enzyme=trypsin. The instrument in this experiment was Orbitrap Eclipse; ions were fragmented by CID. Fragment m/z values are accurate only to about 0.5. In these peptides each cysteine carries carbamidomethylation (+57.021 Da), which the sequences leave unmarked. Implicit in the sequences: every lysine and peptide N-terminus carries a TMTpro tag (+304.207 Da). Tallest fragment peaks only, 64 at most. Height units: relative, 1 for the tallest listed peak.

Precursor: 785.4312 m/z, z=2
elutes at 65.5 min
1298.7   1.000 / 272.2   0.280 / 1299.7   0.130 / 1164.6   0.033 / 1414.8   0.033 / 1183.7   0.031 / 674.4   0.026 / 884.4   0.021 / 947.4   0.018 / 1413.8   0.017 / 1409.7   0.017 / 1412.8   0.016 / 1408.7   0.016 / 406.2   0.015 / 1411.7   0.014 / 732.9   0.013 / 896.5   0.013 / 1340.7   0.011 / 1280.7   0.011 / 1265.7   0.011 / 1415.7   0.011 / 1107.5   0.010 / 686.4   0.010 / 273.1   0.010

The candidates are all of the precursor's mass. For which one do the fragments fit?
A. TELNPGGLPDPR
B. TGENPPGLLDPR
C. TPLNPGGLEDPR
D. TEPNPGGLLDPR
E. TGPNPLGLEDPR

(E)

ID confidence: almost certain, 99%
Peak labels: [(272.2, "y2"), (406.2, "b1"), (674.4, "b4"), (884.4, "b6"), (1164.6, "y11"), (1183.7, "b9"), (1280.7, "b10-H2O"), (1298.7, "b10"), (1299.7, "b10 isotope")]